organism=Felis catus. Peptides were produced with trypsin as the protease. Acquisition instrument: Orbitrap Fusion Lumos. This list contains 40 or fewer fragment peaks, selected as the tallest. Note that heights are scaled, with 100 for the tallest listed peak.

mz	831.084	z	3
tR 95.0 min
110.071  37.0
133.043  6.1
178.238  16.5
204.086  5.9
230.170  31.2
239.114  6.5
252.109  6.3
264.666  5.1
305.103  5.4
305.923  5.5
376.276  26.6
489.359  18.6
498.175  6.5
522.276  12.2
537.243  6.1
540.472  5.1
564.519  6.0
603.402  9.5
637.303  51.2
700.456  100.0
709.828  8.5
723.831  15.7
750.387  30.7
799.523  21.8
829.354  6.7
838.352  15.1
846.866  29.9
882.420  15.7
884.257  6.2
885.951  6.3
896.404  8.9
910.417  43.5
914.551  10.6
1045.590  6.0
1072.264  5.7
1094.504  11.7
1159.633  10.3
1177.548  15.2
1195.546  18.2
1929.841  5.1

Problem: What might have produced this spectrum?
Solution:
#1 (tmt)-YEDIC(cam)PSTHNMDVPNIK(tmt), 0.99

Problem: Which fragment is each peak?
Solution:
110.071 imm(H)
133.043 imm(C(cam))
230.170 whole tag
239.114 int(TH)
252.109 int(HN)
376.276 y1
489.359 y2
498.175 int(HNMD)
522.276 b2
537.243 int(PSTHN)
603.402 y3
637.303 b3
700.456 y4
723.831 b10++
750.387 b4
799.523 y5
838.352 b12-NH3++
846.866 b12++
882.420 a5
896.404 b13++
910.417 b5
914.551 y6
1045.590 y7
1094.504 b7
1159.633 y8
1177.548 b8-H2O
1195.546 b8

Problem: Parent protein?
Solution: Eukaryotic translation initiation factor 5A2 (EIF5A2, A0ABI7WSK0), residues 129 to 145 (shared; other genes: 1).

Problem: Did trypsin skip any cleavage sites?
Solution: None present.